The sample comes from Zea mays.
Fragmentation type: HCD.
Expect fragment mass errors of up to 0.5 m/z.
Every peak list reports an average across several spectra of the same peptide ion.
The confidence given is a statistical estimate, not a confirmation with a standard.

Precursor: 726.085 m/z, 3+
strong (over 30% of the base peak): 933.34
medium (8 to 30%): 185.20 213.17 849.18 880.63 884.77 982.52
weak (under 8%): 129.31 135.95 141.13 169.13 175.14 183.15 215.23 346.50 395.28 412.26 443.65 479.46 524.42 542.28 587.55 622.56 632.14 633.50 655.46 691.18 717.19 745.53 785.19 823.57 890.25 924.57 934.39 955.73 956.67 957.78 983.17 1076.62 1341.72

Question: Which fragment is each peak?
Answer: 135.95 is imm(Y) | 175.14 is y1 | 185.20 is a2 | 213.17 is b2 | 412.26 is y7 2+ | 542.28 is y4 | 587.55 is y11 2+ | 655.46 is y5 | 785.19 is y15 2+ | 823.57 is y7 | 849.18 is y17 2+ | 880.63 is y8 | 884.77 is y18 2+ | 933.34 is y19 2+ | 982.52 is y20 2+ | 1076.62 is y10 | 1341.72 is y13

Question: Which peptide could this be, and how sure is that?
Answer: LVVPAGAARPAPPVGPALGFYR (very high)